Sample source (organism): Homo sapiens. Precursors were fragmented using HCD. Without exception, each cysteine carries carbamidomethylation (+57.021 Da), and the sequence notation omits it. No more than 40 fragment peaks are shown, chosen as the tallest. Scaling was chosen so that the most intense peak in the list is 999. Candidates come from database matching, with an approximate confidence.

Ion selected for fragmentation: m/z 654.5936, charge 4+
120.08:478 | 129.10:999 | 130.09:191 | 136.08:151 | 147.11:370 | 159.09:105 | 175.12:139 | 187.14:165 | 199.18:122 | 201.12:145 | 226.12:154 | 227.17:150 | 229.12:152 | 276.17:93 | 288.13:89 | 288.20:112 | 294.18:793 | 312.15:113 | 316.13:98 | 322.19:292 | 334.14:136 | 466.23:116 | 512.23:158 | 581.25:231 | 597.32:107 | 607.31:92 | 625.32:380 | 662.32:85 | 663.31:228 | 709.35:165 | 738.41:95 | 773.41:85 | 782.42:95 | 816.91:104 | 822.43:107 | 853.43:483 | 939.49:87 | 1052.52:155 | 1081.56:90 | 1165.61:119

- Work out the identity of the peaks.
  120.08 = imm F | 129.10 = y1-H2O | 130.09 = y1-NH3 | 147.11 = y1 | 199.18 = LL-CO internal | 201.12 = LD-CO internal | 227.17 = LL internal | 229.12 = LD internal | 276.17 = y2-H2O | 294.18 = y2 | 466.23 = y4 | 512.23 = b5 | 581.25 = y5 | 597.32 = a6 | 607.31 = b6-H2O | 625.32 = b6 | 709.35 = y6 | 738.41 = b7 | 773.41 = b14-H2O++ | 782.42 = b14++ | 816.91 = y14-NH3++ | 822.43 = y7 | 853.43 = b8 | 939.49 = y16++ | 1052.52 = y9 | 1165.61 = y10

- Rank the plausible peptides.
  PPDTTLLDLQNNKITEIKDGDFK [0.99]

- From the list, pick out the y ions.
  y1, y2, y4, y5, y6, y7, y9, y10 and y16.

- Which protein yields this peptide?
  Decorin (DCN, P07585), residues 80 to 102.

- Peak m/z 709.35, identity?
  m/z 709.35 is due to y6, that is, the last 6 residues (KDGDFK), charge 1+.

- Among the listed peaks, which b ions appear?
  b5, b6, b7, b8 and b14.